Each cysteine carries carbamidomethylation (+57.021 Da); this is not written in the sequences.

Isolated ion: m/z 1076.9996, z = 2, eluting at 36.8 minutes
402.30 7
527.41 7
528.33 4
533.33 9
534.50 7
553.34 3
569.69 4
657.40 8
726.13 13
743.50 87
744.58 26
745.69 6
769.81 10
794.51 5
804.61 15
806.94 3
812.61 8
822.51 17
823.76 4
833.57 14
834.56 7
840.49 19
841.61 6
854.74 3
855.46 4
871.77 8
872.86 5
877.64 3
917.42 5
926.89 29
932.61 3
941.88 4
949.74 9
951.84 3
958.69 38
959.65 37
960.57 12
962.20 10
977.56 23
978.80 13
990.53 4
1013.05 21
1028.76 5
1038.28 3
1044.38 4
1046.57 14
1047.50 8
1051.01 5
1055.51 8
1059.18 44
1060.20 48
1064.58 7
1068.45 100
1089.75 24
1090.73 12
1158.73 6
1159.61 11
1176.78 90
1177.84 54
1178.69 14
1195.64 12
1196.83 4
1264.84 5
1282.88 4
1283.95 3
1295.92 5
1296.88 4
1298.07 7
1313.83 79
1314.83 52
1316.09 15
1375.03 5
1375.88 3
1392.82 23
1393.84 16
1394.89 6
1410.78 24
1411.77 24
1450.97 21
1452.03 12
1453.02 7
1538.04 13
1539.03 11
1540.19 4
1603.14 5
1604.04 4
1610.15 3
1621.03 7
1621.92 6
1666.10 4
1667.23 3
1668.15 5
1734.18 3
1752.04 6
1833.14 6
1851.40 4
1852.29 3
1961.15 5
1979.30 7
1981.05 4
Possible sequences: {"ETAWGASHHSMSQPIMVQR": 0.99}
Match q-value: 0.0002 | Protein match: Pumilio homolog 2 (PUM2, Q8TB72) | Observed mass: 2151.985 Da | Order not shown by the fragments: E1-T2, G5-A6, P14-I15, V17-R19
Identified fragments:
402.30 y3
527.41 b5-H2O
533.33 y4
657.40 y11++
726.13 y12++
743.50 y6
744.58 y6 M+1
769.81 y13++
812.61 a8
822.51 b8-H2O
833.57 y15++
840.49 b8
841.61 b8 M+1
871.77 y7
872.86 y7 M+1
926.89 y16++
958.69 y8
962.20 y17++
977.56 b9
1046.57 b10-H2O
1047.50 b10-H2O M+1
1064.58 b10
1068.45 parent-H2O++
1089.75 y9
1090.73 y9 M+1
1158.73 y10-H2O
1176.78 y10
1177.84 y10 M+1
1195.64 b11
1196.83 b11 M+1
1295.92 y11-H2O
1313.83 y11
1314.83 y11 M+1
1392.82 b13-H2O
1393.84 b13-H2O M+1
1410.78 b13
1411.77 b13 M+1
1450.97 y12
1452.03 y12 M+1
1538.04 y13
1539.03 y13 M+1
1621.03 b15
1621.92 b15 M+1
1666.10 y15
1667.23 y15 M+1
1752.04 b16
1833.14 b17-H2O
1961.15 b18-H2O

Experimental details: Material from Homo sapiens was analysed. The sample: extract: FLAG immunoprecipitate. The enzyme used for digestion was trypsin. MS instrument: LTQ Orbitrap XL. Fragment m/z values are accurate only to about 0.5.